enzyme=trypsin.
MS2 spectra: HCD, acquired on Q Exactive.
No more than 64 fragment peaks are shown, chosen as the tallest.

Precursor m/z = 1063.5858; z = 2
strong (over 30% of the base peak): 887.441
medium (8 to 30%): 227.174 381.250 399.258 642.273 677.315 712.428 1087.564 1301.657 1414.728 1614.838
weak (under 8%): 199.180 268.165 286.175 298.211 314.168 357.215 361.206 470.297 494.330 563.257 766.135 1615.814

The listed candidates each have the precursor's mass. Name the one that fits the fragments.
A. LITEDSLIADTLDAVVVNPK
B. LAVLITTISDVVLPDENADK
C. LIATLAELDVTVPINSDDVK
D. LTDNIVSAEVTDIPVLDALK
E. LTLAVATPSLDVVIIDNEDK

Candidate C: LIATLAELDVTVPINSDDVK. The counts of b and y ions that match are 1 for A, 1 for B, 12 for C, 0 for D and 1 for E.

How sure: high, 99%
Annotated peaks: 887.44 y8 | 1414.73 y13 | 1087.56 y10 | 399.26 b4 | 677.32 y6 | 642.27 internal PINSDD | 712.43 b7 | 1614.84 y15 | 381.25 b4-H2O | 227.17 b2 | 1301.66 y12 | 199.18 a2 | 361.21 y3 | 286.18 internal IAT | 314.17 internal LAE | 494.33 b5-H2O | 563.26 y5 | 268.17 internal IAT-H2O | 357.22 internal ATLA | 298.21 b3